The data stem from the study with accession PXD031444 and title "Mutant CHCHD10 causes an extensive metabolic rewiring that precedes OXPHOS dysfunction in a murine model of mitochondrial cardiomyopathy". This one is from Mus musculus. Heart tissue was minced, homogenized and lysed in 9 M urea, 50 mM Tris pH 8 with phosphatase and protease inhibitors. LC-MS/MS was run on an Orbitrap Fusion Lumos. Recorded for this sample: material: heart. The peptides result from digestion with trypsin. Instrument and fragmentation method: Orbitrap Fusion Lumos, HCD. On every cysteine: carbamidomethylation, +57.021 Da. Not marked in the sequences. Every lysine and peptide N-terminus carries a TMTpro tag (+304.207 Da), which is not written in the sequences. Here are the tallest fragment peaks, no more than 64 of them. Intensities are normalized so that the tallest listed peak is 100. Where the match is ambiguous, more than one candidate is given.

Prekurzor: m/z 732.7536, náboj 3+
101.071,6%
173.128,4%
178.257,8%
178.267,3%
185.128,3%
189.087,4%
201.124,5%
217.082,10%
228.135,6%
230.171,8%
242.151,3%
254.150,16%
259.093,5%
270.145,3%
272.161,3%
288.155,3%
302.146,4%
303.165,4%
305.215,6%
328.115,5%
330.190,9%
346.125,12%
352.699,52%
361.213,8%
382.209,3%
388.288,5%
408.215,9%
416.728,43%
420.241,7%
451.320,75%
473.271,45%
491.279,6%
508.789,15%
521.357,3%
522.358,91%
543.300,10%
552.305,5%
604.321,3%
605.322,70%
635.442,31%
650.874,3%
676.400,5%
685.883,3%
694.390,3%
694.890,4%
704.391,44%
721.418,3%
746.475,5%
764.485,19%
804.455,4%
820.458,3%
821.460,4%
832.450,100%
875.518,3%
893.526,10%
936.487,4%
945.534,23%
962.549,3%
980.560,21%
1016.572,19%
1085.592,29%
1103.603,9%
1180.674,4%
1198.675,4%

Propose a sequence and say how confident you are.
1) DANVQIASISEELAK, 99%

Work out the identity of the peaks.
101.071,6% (imm. Q)
173.128,4% (internal SI-CO)
178.257,8% (?)
178.267,3% (?)
185.128,3% (internal IA)
189.087,4% (internal SE-CO)
201.124,5% (internal SI)
217.082,10% (internal SE)
228.135,6% (internal VQ)
230.171,8% (?)
242.151,3% (internal QI)
254.150,16% (internal IAS-H2O)
259.093,5% (internal EE)
270.145,3% (internal SIS-H2O)
272.161,3% (internal IAS)
288.155,3% (internal SIS)
302.146,4% (?)
303.165,4% (?)
305.215,6% (whole tag)
328.115,5% (internal SEE-H2O)
330.190,9% (?)
346.125,12% (internal SEE)
352.699,52% (?)
361.213,8% (?)
382.209,3% (?)
388.288,5% (?)
408.215,9% (?)
416.728,43% (?)
420.241,7% (b1)
451.320,75% (y1)
473.271,45% (b2-H2O)
491.279,6% (b2)
508.789,15% (?)
521.357,3% (?)
522.358,91% (y2)
543.300,10% (?)
552.305,5% (?)
604.321,3% (?)
605.322,70% (b3)
635.442,31% (y3)
650.874,3% (?)
676.400,5% (a4)
685.883,3% (?)
694.390,3% (?)
694.890,4% (?)
704.391,44% (b4)
721.418,3% (?)
746.475,5% (y4-H2O)
764.485,19% (y4)
804.455,4% (a5)
820.458,3% (?)
821.460,4% (?)
832.450,100% (b5)
875.518,3% (y5-H2O)
893.526,10% (y5)
936.487,4% (?)
945.534,23% (b6)
962.549,3% (y6-H2O)
980.560,21% (y6)
1016.572,19% (b7)
1085.592,29% (b8-H2O)
1103.603,9% (b8)
1180.674,4% (y8)
1198.675,4% (b9-H2O)

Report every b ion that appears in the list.
b1, b2, b3, b4, b5, b6, b7 and b8.

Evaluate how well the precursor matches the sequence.
Theoretical m/z = 732.7504, thus error = +4.3 ppm.